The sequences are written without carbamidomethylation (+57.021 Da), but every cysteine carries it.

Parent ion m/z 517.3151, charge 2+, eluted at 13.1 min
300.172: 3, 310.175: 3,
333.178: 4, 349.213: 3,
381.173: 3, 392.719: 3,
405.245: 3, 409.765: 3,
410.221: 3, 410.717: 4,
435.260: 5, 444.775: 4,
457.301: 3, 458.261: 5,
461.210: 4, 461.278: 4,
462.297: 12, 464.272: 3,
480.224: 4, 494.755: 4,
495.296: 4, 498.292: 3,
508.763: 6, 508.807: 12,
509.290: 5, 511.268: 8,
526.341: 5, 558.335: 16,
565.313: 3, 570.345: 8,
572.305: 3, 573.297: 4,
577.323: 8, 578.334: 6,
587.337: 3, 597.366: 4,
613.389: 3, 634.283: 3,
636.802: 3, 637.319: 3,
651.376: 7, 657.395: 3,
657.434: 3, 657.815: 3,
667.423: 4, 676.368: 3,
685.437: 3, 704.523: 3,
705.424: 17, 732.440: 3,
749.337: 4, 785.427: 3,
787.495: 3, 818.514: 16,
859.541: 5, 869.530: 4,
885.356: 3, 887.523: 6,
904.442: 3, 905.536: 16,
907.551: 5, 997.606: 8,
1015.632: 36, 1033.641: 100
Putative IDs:
- KSLKDLTTK	firm
Molecular formula: C45H84N12O15
Theoretical neutral mass: 1032.6179 Da
Precursor mass error: -2.2 ppm
Bonds covered: 7 of 8
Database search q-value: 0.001
Observed mass: 1032.616 Da
Residues whose order the peaks leave open: none
What each peak is:
349.213: y3 +TTK
462.297: y4 +L
577.323: y5 +D
705.424: y6 +K
818.514: y7 +L
409.765: y7^2
905.536: y8 +S
685.437: b6
887.523: b8 +TT
667.423: b6-18
869.530: b8-18
435.260: b8-18^2
657.434: a6
508.807: precursor-17^2
1033.641: precursor

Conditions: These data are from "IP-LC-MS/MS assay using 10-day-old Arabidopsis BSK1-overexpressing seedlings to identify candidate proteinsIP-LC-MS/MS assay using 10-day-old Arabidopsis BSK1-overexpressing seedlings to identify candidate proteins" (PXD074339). The sample comes from Arabidopsis thaliana. The sample: material: seedlings; time: 10 days; extract: anti-GFP immunoprecipitation. Enzyme used for proteolysis: trypsin. The fragmentation method was CID, and the measurements were made on timsTOF Pro.